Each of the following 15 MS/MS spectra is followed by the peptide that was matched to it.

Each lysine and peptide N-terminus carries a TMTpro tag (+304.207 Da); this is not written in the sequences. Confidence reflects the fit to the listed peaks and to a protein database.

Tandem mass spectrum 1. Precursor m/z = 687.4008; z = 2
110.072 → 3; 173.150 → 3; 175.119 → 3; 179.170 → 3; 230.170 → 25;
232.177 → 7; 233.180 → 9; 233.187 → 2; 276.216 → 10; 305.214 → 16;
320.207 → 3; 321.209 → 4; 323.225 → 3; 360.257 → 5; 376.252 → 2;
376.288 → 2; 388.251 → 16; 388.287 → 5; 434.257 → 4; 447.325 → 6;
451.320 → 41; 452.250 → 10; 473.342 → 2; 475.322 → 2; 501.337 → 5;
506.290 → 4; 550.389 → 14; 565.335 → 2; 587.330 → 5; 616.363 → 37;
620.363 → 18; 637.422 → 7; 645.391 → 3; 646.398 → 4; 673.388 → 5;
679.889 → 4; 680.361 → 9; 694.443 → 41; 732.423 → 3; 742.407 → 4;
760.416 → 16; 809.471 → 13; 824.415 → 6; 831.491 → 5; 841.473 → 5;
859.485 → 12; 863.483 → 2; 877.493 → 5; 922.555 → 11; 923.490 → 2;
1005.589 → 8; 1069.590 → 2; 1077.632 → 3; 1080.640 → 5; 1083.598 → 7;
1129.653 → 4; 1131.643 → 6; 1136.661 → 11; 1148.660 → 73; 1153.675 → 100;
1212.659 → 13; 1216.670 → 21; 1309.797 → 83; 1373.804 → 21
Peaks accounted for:
305.214: cleaved tag
451.320: y1
452.250: b1
501.337: b2-CH4SO
550.389: y2
565.335: b2
616.363: b3-CH4SO
637.422: y3
673.388: b4-CH4SO
680.361: b3
694.443: y4
760.416: b5-CH4SO
809.471: y5
824.415: b5
859.485: b6-CH4SO
922.555: y6
923.490: b6
1373.804: precursor
Suggested sequence: M[Oxidation]LDGSVK (prob. 99%)
Chemical formula: C47[13C]14H106N10[15N]4O18S
Matched intensity: 34%
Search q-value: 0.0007

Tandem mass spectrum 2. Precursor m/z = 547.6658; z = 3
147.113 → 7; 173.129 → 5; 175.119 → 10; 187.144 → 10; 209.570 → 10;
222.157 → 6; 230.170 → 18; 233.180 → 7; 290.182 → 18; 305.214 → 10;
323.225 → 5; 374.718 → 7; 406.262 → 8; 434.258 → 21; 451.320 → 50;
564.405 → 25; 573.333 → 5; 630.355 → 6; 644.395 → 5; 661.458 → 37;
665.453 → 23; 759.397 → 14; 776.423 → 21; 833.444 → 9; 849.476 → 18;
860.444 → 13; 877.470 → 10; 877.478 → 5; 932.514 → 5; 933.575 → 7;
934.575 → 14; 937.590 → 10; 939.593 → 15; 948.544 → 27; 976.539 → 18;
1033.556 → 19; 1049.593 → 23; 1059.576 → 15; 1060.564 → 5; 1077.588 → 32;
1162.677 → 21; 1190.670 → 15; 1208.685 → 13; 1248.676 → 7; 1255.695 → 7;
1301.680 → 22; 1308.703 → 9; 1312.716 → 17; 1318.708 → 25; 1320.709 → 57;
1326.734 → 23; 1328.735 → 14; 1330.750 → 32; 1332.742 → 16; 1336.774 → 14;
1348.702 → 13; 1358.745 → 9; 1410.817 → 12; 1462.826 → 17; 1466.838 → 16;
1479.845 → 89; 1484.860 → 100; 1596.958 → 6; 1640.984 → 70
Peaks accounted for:
305.214: cleaved tag
451.320: y1
564.405: y2
573.333: b2-NH3
630.355: b3-NH3
665.453: y3
759.397: b4-NH3
776.423: b4
849.476: a5
860.444: b5-NH3
877.470: b5
948.544: a6
976.539: b6
1049.593: a7
1059.576: b7-H2O
1060.564: b7-NH3
1077.588: b7
1162.677: a8
1190.670: b8
1640.984: precursor
Suggested sequence: REGETVTLK (prob. 99%)
Chemical formula: C59[13C]14H127N15[15N]4O22
Matched intensity: 35%
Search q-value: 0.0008

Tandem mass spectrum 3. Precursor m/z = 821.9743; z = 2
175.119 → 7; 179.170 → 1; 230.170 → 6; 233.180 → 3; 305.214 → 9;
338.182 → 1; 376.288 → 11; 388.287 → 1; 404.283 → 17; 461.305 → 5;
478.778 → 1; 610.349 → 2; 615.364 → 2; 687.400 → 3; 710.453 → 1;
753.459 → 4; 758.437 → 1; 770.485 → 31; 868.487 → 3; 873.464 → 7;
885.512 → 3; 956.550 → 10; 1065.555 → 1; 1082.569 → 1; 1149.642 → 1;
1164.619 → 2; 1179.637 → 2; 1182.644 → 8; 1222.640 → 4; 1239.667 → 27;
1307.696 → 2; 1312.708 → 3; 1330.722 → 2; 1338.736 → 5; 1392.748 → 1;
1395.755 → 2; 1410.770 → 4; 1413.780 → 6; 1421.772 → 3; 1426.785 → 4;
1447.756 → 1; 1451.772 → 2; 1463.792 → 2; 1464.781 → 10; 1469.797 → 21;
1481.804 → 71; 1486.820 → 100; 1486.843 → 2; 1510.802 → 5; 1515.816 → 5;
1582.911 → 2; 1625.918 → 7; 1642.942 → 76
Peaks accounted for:
175.119: y1
305.214: cleaved tag
338.182: y2
376.288: a1
404.283: b1
461.305: b2
478.778: y5(2+)
687.400: b4
753.459: y3-NH3
758.437: b5
770.485: y3
868.487: y4-NH3
873.464: b6
885.512: y4
956.550: y5
1182.644: y7
1222.640: y8-NH3
1239.667: y8
1642.942: precursor
Suggested sequence: VGPEADKYR (prob. 99%)
Chemical formula: C61[13C]14H121N15[15N]4O21
Matched intensity: 45%
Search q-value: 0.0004

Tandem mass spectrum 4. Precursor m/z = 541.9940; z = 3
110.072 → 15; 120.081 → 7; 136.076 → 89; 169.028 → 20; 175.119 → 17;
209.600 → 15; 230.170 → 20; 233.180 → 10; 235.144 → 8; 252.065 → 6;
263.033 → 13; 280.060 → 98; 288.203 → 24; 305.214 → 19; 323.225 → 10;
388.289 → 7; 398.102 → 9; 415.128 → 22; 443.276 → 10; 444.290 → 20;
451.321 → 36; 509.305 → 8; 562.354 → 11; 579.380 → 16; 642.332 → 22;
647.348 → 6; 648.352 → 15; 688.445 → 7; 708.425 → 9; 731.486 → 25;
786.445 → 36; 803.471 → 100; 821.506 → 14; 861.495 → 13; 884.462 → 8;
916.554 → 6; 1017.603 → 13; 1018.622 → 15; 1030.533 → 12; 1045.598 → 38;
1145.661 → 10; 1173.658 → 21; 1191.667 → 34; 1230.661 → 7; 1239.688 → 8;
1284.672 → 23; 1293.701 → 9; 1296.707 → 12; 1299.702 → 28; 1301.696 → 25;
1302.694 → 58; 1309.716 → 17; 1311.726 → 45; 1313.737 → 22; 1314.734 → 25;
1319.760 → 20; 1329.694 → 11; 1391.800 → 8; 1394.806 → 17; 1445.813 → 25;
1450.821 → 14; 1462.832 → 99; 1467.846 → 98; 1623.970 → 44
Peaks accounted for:
305.214: cleaved tag
451.321: y1
562.354: y2-NH3
579.380: y2
688.445: b3
708.425: y3
786.445: b4-NH3
803.471: b4
821.506: y4
916.554: b5
1017.603: a6
1045.598: b6
1145.661: y7-H2O
1173.658: b7
1623.970: precursor
Suggested sequence: RVQDLEQK (prob. 99%)
Chemical formula: C58[13C]14H124N16[15N]4O21
Matched intensity: 25%
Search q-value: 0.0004

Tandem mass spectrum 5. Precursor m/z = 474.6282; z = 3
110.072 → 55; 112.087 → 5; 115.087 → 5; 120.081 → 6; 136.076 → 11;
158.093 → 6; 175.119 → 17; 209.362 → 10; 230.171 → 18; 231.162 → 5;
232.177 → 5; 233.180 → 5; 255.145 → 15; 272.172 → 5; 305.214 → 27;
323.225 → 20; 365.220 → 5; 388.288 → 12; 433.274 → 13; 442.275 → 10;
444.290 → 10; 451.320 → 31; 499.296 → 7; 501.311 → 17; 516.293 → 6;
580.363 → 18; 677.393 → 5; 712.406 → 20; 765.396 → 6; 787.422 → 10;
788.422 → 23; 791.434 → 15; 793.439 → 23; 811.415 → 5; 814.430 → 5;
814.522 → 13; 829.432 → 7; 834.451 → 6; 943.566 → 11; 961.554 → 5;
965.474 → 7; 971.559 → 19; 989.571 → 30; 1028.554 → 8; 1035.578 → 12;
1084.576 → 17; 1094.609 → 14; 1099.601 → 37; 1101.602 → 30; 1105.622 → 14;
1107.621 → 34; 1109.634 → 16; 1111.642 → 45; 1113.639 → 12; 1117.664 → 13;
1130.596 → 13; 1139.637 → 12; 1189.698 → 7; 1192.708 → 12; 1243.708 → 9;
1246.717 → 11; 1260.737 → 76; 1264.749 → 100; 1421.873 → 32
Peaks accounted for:
112.087: imm. R-NH3
231.162: b1(2+)
305.214: cleaved tag
365.220: b4(2+)
451.320: y1
501.311: b2-NH3
580.363: y2
712.406: b4-NH3
943.566: a6
971.559: b6
1421.873: precursor
Suggested sequence: RGPNIEK (prob. 90%)
Chemical formula: C50[13C]14H110N14[15N]4O17
Matched intensity: 18%
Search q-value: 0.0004

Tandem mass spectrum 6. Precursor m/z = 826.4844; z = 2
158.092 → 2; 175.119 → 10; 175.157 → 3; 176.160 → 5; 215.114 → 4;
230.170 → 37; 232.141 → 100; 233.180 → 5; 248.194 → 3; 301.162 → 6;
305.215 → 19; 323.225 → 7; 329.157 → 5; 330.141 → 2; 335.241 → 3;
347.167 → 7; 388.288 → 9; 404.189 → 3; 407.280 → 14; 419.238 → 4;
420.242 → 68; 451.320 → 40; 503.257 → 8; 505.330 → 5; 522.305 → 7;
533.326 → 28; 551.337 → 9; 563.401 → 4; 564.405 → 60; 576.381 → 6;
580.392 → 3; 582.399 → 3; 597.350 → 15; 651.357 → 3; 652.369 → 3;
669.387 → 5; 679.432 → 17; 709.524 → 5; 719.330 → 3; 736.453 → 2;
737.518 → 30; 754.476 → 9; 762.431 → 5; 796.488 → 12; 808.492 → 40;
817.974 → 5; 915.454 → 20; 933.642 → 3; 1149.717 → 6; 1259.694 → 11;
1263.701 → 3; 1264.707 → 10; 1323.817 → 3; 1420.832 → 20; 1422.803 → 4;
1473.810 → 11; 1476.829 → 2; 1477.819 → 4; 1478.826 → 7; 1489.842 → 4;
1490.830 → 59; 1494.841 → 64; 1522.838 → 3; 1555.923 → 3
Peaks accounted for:
158.092: y1-NH3
175.119: y1
215.114: y2-NH3
232.141: y2
305.215: cleaved tag
329.157: y3-H2O
330.141: y3-NH3
347.167: y3
404.189: y4
503.257: y5
709.524: a1
719.330: y7
737.518: b1
817.974: precursor-NH3(2+)
915.454: y9
933.642: b3
1149.717: b5
1420.832: b8
Suggested sequence: KPVSEVGDGR (prob. 99%)
Chemical formula: C59[13C]14H124N16[15N]4O22
Matched intensity: 29%
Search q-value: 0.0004

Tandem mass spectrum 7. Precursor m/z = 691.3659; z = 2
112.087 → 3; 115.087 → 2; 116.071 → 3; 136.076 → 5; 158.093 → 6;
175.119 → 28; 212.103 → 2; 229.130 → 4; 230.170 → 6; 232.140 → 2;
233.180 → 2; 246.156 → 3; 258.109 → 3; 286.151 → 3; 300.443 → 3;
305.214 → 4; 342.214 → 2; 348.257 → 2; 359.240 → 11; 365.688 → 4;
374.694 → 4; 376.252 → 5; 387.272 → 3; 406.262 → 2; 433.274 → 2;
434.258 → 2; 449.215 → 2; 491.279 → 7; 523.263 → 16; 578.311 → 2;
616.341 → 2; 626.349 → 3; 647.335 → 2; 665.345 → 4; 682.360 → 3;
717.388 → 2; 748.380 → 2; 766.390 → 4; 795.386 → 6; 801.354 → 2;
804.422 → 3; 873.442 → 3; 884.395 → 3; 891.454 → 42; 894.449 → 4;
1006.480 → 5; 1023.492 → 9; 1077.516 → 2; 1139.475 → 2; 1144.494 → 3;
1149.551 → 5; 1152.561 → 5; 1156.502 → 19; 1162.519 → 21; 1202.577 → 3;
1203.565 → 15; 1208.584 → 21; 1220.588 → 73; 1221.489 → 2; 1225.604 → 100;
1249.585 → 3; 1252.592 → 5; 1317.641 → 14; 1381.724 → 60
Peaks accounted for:
112.087: imm. R-NH3
158.093: y1-NH3
175.119: y1
229.130: y2-NH3
246.156: y2
305.214: cleaved tag
342.214: y3-NH3
348.257: a1
359.240: y3
376.252: b1
491.279: b2
578.311: b3
616.341: y5
647.335: b4-H2O
665.345: b4
682.360: precursor-H2O(2+)
717.388: y6
748.380: b5-H2O
766.390: b5
804.422: y7
873.442: y8-H2O
891.454: y8
894.449: b6
1006.480: y9
1023.492: b7
1381.724: precursor
Suggested sequence: ADSSTQELAR (prob. 99%)
Chemical formula: C50[13C]7H97N15[15N]2O22
Matched intensity: 37%
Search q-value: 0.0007

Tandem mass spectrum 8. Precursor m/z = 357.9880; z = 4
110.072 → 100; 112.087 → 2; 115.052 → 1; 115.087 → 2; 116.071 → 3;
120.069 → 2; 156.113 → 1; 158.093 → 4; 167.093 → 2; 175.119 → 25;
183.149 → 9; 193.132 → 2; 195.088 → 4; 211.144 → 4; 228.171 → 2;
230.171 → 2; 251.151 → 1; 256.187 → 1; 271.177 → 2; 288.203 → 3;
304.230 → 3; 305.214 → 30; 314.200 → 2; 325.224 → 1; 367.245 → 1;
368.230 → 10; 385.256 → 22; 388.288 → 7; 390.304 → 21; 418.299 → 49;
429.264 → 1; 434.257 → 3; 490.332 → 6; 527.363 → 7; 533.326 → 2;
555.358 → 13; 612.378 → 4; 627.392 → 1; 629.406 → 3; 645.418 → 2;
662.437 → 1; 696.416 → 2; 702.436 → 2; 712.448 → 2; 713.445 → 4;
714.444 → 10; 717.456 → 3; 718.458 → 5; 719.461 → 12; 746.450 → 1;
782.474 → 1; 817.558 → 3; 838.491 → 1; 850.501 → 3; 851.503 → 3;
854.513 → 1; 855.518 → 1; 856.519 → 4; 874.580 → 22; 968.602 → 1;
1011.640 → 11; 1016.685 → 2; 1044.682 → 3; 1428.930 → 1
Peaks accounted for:
110.072: imm. H
112.087: imm. R-NH3
158.093: y1-NH3
167.093: int. HG-CO
175.119: y1
183.149: int. PI-CO
193.132: y3(2+)
195.088: int. HG
211.144: int. PI
271.177: y2-NH3
288.203: y2
305.214: cleaved tag
367.245: y3-H2O
368.230: y3-NH3
385.256: y3
390.304: a1
418.299: b1
490.332: int. GK
527.363: a2
555.358: b2
612.378: b3
627.392: int. HGK
817.558: y4
874.580: y5
1011.640: y6
1016.685: a4
1044.682: b4
1428.930: precursor
Suggested sequence: LHGKPIR (prob. 99%)
Chemical formula: C53[13C]14H115N15[15N]4O14
Matched intensity: 79%
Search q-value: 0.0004

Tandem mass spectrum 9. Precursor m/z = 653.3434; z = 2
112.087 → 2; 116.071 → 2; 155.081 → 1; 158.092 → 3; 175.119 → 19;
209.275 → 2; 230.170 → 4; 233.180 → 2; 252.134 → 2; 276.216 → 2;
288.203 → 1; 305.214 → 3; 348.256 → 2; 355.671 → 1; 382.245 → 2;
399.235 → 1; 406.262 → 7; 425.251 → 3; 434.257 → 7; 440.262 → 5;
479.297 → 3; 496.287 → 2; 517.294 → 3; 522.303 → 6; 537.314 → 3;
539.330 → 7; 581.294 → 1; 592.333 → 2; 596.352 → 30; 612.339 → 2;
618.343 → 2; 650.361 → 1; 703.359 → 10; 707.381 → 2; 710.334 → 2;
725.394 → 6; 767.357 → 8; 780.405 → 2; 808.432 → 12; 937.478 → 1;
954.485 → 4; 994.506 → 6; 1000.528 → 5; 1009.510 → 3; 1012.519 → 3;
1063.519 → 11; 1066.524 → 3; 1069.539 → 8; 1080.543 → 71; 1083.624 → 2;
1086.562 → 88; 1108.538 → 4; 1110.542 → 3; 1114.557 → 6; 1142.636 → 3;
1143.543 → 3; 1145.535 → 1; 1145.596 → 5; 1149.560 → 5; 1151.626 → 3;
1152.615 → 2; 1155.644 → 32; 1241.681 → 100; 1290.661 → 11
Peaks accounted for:
112.087: imm. R-NH3
158.092: y1-NH3
175.119: y1
288.203: y2
305.214: cleaved tag
406.262: a1
425.251: y4-NH3
434.257: b1
517.294: b2-CH4SO
522.303: y5-NH3
539.330: y5
581.294: b2
596.352: y6
703.359: b4-CH4SO
707.381: y7-H2O
710.334: b3
725.394: y7
767.357: b4
808.432: y8-CH4SO
954.485: b7-CH4SO
Suggested sequence: EM[Oxidation]EGPPGLR (prob. 99%)
Chemical formula: C49[13C]7H93N13[15N]2O18S
Matched intensity: 24%
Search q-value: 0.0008

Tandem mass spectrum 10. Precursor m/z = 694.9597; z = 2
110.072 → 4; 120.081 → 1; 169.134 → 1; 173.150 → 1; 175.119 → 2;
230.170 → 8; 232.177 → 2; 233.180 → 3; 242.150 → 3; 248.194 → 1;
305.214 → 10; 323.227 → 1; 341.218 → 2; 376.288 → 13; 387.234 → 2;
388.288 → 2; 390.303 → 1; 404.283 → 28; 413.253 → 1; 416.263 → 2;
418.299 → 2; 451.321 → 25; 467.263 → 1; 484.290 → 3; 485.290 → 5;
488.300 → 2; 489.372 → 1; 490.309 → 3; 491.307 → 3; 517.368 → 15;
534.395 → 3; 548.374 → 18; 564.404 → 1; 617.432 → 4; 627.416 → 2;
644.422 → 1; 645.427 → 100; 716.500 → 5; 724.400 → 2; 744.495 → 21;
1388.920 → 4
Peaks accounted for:
242.150: int. IQ
305.214: cleaved tag
341.218: int. IQV
376.288: a1
404.283: b1
451.321: y1
489.372: a2
517.368: b2
548.374: y2
617.432: a3
627.416: b3-H2O
645.427: b3
716.500: a4
744.495: b4
1388.920: precursor
Suggested sequence: VIQVPPK (prob. 99%)
Chemical formula: C53[13C]14H115N11[15N]4O15
Matched intensity: 82%
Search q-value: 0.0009

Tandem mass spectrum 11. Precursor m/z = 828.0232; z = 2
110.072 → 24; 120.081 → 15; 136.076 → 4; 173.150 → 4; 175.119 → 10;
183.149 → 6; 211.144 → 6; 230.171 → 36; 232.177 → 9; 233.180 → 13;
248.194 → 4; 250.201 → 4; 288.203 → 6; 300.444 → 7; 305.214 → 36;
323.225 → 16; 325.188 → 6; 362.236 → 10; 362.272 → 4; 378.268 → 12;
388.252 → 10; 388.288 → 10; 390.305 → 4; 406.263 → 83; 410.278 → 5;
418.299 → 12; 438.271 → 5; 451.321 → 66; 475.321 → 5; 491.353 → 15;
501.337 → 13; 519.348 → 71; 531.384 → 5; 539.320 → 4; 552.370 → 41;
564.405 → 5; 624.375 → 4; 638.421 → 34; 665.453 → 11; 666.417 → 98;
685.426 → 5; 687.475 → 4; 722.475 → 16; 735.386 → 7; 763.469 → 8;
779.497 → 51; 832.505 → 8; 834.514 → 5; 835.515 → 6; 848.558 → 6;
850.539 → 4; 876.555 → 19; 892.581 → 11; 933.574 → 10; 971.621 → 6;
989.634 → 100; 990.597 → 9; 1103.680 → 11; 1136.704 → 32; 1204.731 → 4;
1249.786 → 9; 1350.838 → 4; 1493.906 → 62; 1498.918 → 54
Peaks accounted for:
120.081: imm. F
183.149: int. PL-CO
211.144: int. PL
305.214: cleaved tag
325.188: int. PLGG
378.268: a1
406.263: b1
438.271: int. PLGGL
451.321: y1
491.353: a2
501.337: b2-H2O
519.348: b2
539.320: int. PLGGLT
552.370: y2
638.421: a3
665.453: y3
666.417: b3
722.475: y4
763.469: b4
779.497: y5
848.558: a5
876.555: b5
892.581: y6
933.574: b6
971.621: y7-H2O
989.634: y7
990.597: b7
1103.680: b8
1136.704: y8
1204.731: b9
1249.786: y9
Suggested sequence: TIFPLGGLTK (prob. 99%)
Chemical formula: C66[13C]14H133N13[15N]4O19
Matched intensity: 69%
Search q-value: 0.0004

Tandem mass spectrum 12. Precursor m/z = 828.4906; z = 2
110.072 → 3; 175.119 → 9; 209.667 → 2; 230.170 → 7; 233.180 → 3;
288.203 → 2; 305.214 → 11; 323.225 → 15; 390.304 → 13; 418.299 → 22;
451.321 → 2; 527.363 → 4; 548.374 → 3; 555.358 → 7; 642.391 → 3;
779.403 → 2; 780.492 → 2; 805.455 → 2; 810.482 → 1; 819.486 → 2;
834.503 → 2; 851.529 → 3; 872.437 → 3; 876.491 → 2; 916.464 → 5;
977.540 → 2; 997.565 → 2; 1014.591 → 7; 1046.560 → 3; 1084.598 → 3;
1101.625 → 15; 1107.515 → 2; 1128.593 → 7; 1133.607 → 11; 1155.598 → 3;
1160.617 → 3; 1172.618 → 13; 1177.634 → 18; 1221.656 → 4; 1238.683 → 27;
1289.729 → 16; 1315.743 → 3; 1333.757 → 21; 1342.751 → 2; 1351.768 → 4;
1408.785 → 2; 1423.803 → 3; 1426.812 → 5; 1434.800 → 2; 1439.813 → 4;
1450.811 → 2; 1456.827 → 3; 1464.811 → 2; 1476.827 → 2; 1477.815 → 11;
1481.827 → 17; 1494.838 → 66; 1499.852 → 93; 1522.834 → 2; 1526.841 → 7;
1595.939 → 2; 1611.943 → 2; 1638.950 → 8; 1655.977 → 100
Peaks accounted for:
110.072: imm. H
305.214: cleaved tag
390.304: a1
418.299: b1
451.321: y1
527.363: a2
555.358: b2
642.391: b3
805.455: b4
819.486: precursor-H2O(2+)
834.503: y4-NH3
851.529: y4
997.565: y5-NH3
1014.591: y5
1084.598: y6-NH3
1101.625: y6
1221.656: y7-NH3
1238.683: y7
1655.977: precursor
Suggested sequence: LHSYWTLK (prob. 98%)
Chemical formula: C67[13C]14H124N14[15N]4O18
Matched intensity: 37%
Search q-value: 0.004

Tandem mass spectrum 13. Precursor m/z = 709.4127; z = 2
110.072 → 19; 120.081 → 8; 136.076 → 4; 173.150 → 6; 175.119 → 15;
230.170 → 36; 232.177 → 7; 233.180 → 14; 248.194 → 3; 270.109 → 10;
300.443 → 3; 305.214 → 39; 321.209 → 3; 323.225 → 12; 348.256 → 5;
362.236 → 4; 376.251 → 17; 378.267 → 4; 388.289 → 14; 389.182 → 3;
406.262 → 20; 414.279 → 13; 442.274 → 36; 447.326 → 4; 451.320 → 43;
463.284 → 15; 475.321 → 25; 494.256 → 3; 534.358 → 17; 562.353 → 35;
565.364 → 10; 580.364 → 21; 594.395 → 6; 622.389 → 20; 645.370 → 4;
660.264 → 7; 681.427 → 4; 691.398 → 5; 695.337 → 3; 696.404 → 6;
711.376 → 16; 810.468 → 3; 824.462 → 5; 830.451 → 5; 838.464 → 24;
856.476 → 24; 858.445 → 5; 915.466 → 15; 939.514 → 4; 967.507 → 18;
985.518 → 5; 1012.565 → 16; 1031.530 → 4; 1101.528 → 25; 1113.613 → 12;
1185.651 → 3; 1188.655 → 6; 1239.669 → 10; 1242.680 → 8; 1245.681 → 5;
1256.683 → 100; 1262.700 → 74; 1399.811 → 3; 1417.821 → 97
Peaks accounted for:
120.081: imm. F
305.214: cleaved tag
378.267: a1
406.262: b1
451.320: y1
463.284: b2
534.358: a3
562.353: b3
580.364: y2
691.398: y3-H2O
810.468: a5
838.464: b5
856.476: y4
939.514: a6
967.507: b6
1012.565: y6
1417.821: precursor
Suggested sequence: TGVFEEK (prob. 95%)
Chemical formula: C52[13C]14H106N10[15N]4O19
Matched intensity: 39%
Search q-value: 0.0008

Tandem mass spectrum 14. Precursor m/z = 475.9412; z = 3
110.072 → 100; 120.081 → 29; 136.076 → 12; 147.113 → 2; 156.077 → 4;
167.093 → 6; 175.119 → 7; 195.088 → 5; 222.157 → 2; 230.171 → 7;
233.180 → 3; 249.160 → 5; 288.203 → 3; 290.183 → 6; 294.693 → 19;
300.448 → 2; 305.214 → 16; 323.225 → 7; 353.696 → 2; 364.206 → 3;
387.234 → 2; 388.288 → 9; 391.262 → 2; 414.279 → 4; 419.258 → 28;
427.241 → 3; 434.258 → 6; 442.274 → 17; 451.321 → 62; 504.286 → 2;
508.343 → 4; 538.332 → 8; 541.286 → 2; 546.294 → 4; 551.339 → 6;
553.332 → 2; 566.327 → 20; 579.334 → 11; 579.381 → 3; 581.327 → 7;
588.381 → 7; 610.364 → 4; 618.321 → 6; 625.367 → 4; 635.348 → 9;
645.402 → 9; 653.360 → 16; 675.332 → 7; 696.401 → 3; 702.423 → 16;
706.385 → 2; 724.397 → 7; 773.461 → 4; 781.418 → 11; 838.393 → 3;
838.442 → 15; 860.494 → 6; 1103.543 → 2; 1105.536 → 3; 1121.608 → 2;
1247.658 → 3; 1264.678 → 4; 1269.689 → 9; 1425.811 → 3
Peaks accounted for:
110.072: imm. H
120.081: imm. F
167.093: int. GH-CO
195.088: int. GH
294.693: y2(2+)
305.214: cleaved tag
387.234: y5(2+)
391.262: a1
419.258: b1
451.321: y1
504.286: y7(2+)
538.332: a2
566.327: b2
588.381: y2
625.367: a3
635.348: b3-H2O
645.402: y3
653.360: b3
696.401: a4
702.423: y4
706.385: b4-H2O
724.397: b4
773.461: y5
781.418: b5
838.442: b6
860.494: y6
1425.811: precursor
Suggested sequence: NFSAGGHK (prob. 99%)
Chemical formula: C51[13C]14H102N14[15N]4O17
Matched intensity: 69%
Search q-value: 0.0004

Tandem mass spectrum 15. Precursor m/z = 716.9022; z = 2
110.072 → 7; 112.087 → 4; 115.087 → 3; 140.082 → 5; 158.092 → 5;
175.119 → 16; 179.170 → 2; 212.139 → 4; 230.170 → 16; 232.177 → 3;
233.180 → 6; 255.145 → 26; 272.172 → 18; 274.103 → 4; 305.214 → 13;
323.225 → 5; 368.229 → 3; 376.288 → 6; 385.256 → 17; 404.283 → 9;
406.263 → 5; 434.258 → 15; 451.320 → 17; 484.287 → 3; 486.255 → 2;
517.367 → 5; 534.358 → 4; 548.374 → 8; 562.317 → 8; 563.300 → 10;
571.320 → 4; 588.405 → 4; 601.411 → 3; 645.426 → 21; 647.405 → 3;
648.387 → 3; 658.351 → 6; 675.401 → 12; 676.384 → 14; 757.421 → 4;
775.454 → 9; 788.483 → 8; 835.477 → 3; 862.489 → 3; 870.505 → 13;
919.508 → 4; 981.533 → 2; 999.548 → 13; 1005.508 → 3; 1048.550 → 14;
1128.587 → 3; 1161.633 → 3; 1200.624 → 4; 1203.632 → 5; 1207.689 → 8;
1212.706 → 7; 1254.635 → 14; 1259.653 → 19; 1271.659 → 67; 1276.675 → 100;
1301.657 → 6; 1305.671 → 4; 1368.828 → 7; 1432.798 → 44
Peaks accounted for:
112.087: imm. R-NH3
158.092: y1-NH3
175.119: y1
255.145: y2-NH3
272.172: y2
274.103: int. SGE
305.214: cleaved tag
368.229: y3-NH3
385.256: y3
406.263: a1
434.258: b1
563.300: b2
571.320: y5
648.387: a3
658.351: y6
676.384: b3
757.421: y7
775.454: b4
862.489: b5
870.505: y8
919.508: b6
981.533: y9-H2O
999.548: y9
1048.550: b7
1161.633: b8
1432.798: precursor
Suggested sequence: EELVSGELPR (prob. 99%)
Chemical formula: C56[13C]7H106N14[15N]2O21
Matched intensity: 40%
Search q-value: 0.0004

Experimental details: The material is from Homo sapiens. Proteolysis was carried out with trypsin. The peptides were measured on Q Exactive HF-X. Note that fragments of known charge are reported as if singly charged.